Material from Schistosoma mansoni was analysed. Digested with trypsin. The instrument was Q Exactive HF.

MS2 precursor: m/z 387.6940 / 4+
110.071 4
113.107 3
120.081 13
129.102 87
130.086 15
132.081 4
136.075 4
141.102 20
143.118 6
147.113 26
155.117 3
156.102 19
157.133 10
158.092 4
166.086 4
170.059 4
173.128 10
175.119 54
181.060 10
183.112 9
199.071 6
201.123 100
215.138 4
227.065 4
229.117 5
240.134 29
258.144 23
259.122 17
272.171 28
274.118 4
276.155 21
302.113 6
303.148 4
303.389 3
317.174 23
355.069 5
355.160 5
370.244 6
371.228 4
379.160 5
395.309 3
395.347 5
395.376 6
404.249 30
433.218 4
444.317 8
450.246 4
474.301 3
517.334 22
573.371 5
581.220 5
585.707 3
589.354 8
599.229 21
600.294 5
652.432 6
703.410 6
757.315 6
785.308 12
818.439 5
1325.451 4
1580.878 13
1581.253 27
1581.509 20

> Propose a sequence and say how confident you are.
DIEDEKDWIKEK
Assignment confidence: very strong, 99%
Alternatives: none

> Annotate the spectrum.
a2	201.123
y1-H2O	129.102
y3	404.249
y1	147.113
y2-H2O	258.144
y4	517.334
y2	276.155
y1-NH3	130.086
y5	703.410
y6	818.439
b2	229.117
internal IKE	371.228

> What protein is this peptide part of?
Spectrin beta chain (A0A3Q0KNV9), residues 1503 to 1514.